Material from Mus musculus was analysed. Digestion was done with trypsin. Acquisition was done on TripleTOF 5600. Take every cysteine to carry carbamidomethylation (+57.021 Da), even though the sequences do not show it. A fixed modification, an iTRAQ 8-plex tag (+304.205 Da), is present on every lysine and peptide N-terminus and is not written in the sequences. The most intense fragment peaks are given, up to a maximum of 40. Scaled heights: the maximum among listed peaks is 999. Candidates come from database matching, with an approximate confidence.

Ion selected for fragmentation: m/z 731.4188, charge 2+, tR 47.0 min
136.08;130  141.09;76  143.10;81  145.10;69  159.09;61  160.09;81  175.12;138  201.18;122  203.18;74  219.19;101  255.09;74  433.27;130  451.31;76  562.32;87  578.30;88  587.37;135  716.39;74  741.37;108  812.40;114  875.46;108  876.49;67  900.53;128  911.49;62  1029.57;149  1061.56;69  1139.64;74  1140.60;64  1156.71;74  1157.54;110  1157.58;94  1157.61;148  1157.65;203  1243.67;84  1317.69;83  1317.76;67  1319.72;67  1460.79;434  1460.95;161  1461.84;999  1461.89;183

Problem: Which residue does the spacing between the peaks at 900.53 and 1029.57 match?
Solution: Peak-to-peak difference 129.04; matches glutamate (E), residue mass 129.04.

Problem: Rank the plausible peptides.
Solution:
#1 QEALEWLIR | 99%

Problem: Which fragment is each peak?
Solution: 159.09 [imm. W], 175.12 [y1], 433.27 [b1], 562.32 [b2], 587.37 [y4], 875.46 [b5], 900.53 [y7], 1029.57 [y8], 1061.56 [b6], 1157.61 [b7-NH3], 1461.84 [precursor]